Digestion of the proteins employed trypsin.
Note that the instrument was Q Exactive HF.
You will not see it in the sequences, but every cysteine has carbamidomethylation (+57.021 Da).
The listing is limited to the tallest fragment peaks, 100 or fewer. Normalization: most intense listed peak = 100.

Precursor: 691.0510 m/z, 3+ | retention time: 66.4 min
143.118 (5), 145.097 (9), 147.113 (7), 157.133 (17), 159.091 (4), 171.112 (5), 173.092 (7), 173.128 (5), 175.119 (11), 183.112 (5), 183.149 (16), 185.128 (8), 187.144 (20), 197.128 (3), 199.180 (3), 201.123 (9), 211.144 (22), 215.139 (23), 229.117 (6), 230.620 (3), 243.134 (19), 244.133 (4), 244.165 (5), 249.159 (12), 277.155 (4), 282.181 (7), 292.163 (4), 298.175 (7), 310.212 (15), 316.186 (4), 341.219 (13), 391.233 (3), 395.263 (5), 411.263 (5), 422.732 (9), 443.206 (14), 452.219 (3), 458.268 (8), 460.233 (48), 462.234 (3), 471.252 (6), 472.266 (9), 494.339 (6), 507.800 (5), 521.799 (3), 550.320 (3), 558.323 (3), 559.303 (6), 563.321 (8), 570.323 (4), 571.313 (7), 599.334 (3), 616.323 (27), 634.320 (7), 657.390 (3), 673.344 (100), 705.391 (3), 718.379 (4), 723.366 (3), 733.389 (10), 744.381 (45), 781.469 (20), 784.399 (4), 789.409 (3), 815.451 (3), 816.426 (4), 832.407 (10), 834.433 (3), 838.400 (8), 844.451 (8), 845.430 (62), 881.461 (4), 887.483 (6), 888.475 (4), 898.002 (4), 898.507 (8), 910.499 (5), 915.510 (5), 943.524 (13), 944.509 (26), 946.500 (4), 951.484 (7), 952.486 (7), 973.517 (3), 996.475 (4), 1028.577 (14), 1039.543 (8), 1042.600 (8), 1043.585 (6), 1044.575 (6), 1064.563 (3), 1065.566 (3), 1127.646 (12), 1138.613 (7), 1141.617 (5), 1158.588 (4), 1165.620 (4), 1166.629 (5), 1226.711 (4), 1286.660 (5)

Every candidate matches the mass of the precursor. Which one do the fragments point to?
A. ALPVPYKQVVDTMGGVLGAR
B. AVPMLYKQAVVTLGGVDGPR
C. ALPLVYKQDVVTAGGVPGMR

Answer C: ALPLVYKQDVVTAGGVPGMR.

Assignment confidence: 0.99
Fragment matches: 673.344 y7, 845.430 y9, 460.233 y4, 744.381 y8, 616.323 y6, 211.144 int(LP), 157.133 a2, 183.149 int(LP-CO), 310.212 int(PLV), 1028.577 b9, 443.206 y4-NH3, 1127.646 b10, 175.119 y1, 145.097 int(TA-CO), 201.123 int(VT), 185.128 b2, 173.092 int(TA), 282.181 b3, 559.303 y5, 494.339 b5, 471.252 int(KQDV), 395.263 b4, 1286.660 y13, 173.128 int(VT-CO), 183.112 int(VT-H2O), 1158.588 y12, 1226.711 b11, 292.163 int(YK), 230.620 y4 2+, 391.233 int(VYK), 197.128 int(VP), 657.390 b6, 789.409 y15 2+